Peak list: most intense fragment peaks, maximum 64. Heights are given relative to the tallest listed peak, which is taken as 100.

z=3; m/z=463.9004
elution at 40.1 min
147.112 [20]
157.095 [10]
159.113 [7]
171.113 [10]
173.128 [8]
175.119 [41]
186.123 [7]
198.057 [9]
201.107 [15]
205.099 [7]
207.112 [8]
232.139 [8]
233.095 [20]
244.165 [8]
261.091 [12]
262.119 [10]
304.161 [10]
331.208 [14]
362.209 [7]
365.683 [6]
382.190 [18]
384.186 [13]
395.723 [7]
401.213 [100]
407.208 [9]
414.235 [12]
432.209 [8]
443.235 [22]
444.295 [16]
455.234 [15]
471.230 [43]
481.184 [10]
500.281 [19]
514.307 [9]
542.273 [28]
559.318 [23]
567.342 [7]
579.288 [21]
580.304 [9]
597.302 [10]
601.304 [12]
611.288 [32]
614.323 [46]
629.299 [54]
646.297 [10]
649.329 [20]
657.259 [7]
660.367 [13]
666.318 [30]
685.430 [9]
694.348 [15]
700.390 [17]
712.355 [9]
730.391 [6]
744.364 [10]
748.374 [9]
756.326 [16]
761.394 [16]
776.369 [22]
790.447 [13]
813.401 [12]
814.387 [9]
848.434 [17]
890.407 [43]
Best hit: RAQDASFNVPER (99%)
Molecular formula: C58H92N20O20
Calculated mass: 1388.6797 Da
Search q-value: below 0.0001
Ions assigned: 175.119 y1, 304.161 y2, 401.213 y3, 201.107 y3^2, 500.281 y4, 614.323 y5, 761.394 y6, 848.434 y7, 471.230 b4, 542.273 b5, 629.299 b6, 776.369 b7, 890.407 b8, 384.186 y3-NH3, 597.302 y5-NH3, 744.364 y6-NH3, 611.288 b6-H2O, 443.235 a4, 601.304 a6, 748.374 a7, 262.119 internal FN

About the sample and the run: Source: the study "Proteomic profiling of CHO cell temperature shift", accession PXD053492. Organism(s): Cricetulus griseus. Sample conditions: strain: CHO-K1 (monoclonal antibody producing); material: cells; medium: SFM-II; treatment: temperature shift to 31 °C. Proteolytic enzyme: trypsin. The mass spectrometer used was Orbitrap Eclipse, with HCD as the fragmentation method.